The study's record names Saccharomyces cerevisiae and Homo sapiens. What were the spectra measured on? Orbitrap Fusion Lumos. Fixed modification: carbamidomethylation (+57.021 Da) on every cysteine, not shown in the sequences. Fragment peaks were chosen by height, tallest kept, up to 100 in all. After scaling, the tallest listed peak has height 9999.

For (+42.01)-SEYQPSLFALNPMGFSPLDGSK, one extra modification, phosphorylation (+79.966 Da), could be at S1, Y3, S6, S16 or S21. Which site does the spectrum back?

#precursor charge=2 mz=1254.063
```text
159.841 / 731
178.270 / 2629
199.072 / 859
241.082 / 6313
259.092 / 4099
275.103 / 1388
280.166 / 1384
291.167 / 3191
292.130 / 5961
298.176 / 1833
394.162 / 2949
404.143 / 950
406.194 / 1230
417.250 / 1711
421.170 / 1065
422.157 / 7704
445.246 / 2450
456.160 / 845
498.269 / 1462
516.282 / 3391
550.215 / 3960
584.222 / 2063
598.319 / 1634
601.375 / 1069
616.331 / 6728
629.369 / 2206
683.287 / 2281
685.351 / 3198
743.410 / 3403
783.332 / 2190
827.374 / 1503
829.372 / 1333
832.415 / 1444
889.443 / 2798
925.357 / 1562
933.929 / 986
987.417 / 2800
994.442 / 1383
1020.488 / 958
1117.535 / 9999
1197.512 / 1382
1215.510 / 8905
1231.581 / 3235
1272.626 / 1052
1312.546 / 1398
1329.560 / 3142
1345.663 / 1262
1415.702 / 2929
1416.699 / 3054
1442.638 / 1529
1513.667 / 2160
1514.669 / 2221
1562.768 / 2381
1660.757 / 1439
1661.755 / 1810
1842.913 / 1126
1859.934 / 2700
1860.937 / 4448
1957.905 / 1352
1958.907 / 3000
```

The modification must be on S16, not on S21, to fit y3 at 291.167, y4 at 406.194 and y6 at 616.331. It is S16, and not S6, that fits y9 at 987.417, y11 at 1215.510 and y12 at 1329.560. Evidence: b3 at 422.157, b4 at 550.215 and y11 at 1215.510. Fits S16. Does not fit Y3. site: S16 | peptide: (+42.01)-SEYQPSLFALNPMGFS(+79.97)PLDGSK.

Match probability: 99%
Assignments: 1117.535 = y11-H3PO4 | 1215.510 = y11 | 422.157 = b3 | 616.331 = y6 | 241.082 = b2-H2O | 292.130 = internal YQ | 1860.937 = y18-H3PO4 M+1 | 259.092 = b2 | 550.215 = b4 | 516.282 = internal PSLFA | 1231.581 = y12-H3PO4 | 685.351 = y7-H3PO4 | 291.167 = y3 | 1329.560 = y12 | 1416.699 = y14-H3PO4 M+1 | 1958.907 = y18 M+1 | 394.162 = a3 | 1415.702 = y14-H3PO4 | 987.417 = y9 | 889.443 = y9-H3PO4 | 1859.934 = y18-H3PO4 | 445.246 = internal PSLF | 1562.768 = y15-H3PO4 | 1514.669 = y14 M+1 | 629.369 = internal PSLFAL | 783.332 = y7 | 1513.667 = y14 | 298.176 = internal PSL | 1661.755 = y15 M+1 | 598.319 = y6-H2O | 1442.638 = y13 | 832.415 = y8-H3PO4 | 1660.757 = y15 | 1312.546 = y12-NH3 | 280.166 = internal PSL-H2O | 994.442 = b8 | 1197.512 = y11-H2O | 1957.905 = y18 | 829.372 = b7-H2O | 406.194 = y4 | 421.170 = internal EYQ | 1020.488 = y10-H3PO4 | 404.143 = b3-H2O